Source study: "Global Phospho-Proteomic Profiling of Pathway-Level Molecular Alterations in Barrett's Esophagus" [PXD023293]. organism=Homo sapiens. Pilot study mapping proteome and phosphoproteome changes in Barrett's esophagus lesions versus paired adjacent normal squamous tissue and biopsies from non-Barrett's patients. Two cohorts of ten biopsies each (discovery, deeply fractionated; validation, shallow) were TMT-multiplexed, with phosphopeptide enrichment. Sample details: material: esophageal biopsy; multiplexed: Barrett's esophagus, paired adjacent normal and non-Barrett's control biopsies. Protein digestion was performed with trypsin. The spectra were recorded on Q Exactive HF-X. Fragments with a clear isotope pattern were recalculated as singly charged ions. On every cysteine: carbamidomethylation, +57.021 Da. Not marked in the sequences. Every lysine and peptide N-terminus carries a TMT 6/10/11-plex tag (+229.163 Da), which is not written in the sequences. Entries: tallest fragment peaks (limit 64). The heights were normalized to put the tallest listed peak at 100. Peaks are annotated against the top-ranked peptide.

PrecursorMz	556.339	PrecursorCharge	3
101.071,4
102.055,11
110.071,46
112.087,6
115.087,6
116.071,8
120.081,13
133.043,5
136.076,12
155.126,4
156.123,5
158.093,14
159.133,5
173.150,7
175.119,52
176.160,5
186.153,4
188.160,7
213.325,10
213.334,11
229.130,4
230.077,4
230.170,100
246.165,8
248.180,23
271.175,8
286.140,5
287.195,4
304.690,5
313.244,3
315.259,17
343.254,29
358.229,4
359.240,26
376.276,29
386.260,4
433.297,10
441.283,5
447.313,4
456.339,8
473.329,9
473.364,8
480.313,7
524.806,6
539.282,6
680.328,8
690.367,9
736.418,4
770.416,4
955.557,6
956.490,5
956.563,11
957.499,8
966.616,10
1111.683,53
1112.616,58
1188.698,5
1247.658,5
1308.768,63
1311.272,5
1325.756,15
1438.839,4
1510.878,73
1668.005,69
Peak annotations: 230.17 -> cleaved tag; 1308.77 -> b7; 175.12 -> y1; 110.07 -> immonium H; 343.25 -> b1; 359.24 -> y3; 315.26 -> a1; 158.09 -> y1-NH3; 102.06 -> immonium E; 966.62 -> b4; 480.31 -> b2; 112.09 -> immonium R-NH3; 229.13 -> y2-NH3
What it could be:
* IHKELNDLAR - 95%
Intensity explained: 39%
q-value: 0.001
Source protein: Ubiquitin-conjugating enzyme E2 D2 (UBE2D2, P62837)
Protein's organism: Homo sapiens
Observed mass: 1665.995 Da
Residues whose order the peaks leave open: K3-E4, L5-D7, L8-A9